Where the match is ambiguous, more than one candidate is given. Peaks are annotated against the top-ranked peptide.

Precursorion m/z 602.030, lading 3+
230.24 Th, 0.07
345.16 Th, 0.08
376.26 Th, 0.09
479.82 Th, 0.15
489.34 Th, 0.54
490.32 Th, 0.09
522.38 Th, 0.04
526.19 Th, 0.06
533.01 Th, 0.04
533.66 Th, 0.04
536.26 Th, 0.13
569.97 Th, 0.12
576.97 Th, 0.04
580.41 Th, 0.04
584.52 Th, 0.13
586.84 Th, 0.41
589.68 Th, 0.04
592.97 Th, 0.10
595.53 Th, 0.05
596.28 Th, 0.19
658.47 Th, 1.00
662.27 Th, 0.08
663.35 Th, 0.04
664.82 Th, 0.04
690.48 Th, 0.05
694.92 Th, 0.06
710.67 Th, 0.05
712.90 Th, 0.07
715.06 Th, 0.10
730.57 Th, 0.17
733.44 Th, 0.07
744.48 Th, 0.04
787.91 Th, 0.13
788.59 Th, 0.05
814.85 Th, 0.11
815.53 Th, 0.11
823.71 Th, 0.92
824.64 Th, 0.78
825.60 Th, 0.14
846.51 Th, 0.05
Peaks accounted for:
345.16  b1
376.26  y1
479.82  b5++
489.34  y2
490.32  y2 iso1
536.26  b6++
596.28  parent-H2O+++
658.47  b8++
694.92  y8++
715.06  b9++
730.57  y9++
733.44  y4
846.51  y5
Call: (tmt)-DANAK(tmt)LEDLK(tmt)
Confidence: 99%
Other possibilities: none in contention
Formula: C71[13C]12H141N16[15N]3O24
Theoretical neutral mass: 1803.0710 Da
Share of listed intensity explained: 41%
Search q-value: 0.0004
Observed mass: 1803.068 Da
Residues whose order the peaks leave open: N3-K5, E7-D8

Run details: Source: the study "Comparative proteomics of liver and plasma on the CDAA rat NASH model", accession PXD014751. Sample from Rattus norvegicus. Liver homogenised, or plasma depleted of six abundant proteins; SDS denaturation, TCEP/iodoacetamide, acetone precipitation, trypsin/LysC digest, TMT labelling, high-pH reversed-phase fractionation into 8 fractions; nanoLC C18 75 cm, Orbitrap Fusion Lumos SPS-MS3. The proteins were cleaved with trypsin. Peptides were fragmented with CID and the spectra were recorded on Orbitrap Fusion Lumos. Low-resolution MS/MS; allow 0.5 m/z on fragment masses.